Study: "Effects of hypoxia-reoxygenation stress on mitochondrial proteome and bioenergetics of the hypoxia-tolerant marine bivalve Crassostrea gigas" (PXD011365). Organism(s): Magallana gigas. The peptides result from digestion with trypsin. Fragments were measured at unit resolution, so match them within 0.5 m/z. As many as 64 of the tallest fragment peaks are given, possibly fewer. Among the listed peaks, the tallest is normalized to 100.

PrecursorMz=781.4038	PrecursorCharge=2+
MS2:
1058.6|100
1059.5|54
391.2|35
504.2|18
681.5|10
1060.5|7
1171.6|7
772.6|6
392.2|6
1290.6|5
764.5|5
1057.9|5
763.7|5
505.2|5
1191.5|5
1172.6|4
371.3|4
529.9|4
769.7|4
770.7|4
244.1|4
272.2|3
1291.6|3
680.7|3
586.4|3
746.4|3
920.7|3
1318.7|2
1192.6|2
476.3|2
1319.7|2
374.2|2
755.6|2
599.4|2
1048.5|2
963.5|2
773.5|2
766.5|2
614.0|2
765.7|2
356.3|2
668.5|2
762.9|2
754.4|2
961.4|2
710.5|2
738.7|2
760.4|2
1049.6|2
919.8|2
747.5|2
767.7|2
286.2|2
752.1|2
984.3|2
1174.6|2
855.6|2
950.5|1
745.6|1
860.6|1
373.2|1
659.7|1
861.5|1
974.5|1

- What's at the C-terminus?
  R, arginine.

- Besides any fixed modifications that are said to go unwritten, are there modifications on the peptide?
  No, there is none to report.

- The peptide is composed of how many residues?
  Length: 13 residues.

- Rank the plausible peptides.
  NEFIPTNFEVVPR
Conf.: firm
Also possible: none found

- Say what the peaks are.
  y9 1058.6; y9 M+1 1059.5; b3 391.2; b4 504.2; y10 1171.6; precursor-H2O++ 772.6; b3 M+1 392.2; b11 1290.6; b4 M+1 505.2; b10 1191.5; y10 M+1 1172.6; y3 371.3; y9++ 529.9; b2 244.1; y2 272.2; b11 M+1 1291.6; y10++ 586.4; y6 746.4; y11 1318.7; b10 M+1 1192.6; a4 476.3; y11 M+1 1319.7; b3-NH3 374.2; y5 599.4; y6 M+1 747.5

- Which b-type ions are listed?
  b2, b3, b4, b10 and b11.

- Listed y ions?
  y2, y3, y5, y6, y9, y10 and y11.